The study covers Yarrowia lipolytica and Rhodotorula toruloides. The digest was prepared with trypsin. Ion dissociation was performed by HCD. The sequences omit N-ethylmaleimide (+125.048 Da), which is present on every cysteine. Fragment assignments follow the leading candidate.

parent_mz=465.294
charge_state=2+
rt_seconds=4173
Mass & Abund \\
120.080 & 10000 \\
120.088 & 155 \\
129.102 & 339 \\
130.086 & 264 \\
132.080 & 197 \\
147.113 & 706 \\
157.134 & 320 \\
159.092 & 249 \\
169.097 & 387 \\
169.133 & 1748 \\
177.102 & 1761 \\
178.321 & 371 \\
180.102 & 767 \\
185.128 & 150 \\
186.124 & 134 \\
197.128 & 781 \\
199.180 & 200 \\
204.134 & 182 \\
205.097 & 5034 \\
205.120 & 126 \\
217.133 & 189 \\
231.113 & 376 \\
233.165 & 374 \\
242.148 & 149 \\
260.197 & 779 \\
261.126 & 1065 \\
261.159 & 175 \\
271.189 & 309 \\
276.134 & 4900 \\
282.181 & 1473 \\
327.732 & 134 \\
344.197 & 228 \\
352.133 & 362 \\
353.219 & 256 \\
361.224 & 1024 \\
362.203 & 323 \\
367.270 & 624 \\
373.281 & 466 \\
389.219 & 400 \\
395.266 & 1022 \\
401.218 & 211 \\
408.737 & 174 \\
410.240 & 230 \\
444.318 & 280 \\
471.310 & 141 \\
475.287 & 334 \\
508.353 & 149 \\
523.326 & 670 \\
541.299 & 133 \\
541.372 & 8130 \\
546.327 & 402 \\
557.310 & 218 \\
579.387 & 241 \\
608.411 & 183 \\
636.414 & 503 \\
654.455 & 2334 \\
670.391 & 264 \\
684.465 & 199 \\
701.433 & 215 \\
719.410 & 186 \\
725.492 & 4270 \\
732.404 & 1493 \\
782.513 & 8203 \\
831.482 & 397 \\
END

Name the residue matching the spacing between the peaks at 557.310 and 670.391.
A difference of 113.081 is observed; it matches leucine or isoleucine (L/I), residue mass 113.084.

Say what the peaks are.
[(147.11, "y1"), (260.20, "y2"), (373.28, "y3"), (444.32, "y4"), (541.37, "y5"), (271.19, "y5^2+"), (654.46, "y6"), (327.73, "y6^2+"), (725.49, "y7"), (782.51, "y8"), (205.10, "b2"), (276.13, "b3"), (389.22, "b4"), (557.31, "b6"), (670.39, "b7"), (129.10, "y1-H2O"), (130.09, "y1-NH3"), (177.10, "a2"), (361.22, "a4"), (157.13, "int AL-CO"), (169.10, "int PA"), (185.13, "int AL"), (242.15, "int GAL"), (282.18, "int ALP"), (353.22, "int ALPA"), (395.27, "int LPAL"), (120.08, "immonium F")]

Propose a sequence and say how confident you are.
FGALPALIK 0.99

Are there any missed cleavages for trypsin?
No site was missed.